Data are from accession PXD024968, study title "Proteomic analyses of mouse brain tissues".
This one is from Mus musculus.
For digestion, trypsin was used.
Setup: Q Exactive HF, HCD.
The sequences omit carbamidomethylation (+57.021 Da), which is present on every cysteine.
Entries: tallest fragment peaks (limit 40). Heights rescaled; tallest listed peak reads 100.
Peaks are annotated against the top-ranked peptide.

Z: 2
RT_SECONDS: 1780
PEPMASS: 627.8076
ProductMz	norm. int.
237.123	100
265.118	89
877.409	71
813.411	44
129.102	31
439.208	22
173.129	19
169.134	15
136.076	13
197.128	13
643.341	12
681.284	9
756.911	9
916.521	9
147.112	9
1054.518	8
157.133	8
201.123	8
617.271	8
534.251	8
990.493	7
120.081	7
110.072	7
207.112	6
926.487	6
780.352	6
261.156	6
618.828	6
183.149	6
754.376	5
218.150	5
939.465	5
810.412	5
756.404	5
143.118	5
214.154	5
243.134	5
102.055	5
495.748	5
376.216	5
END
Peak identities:
147.112 y1
261.156 y2
534.251 y5
681.284 y6
780.352 y7
877.409 y8
439.208 y8(2+)
990.493 y9
495.748 y9(2+)
265.118 b2
129.102 y1-H2O
813.411 y8-CH4SO
926.487 y9-CH4SO
237.123 a2
169.134 int PV-CO
197.128 int PV
102.055 imm. E
136.076 imm. Y
Call: TYIPVM(ox)SGENK
Match confidence: 99%
Mods: oxidation on M6
Taxon: Mus musculus
Order taken from the database: T1-Y2, S7-E9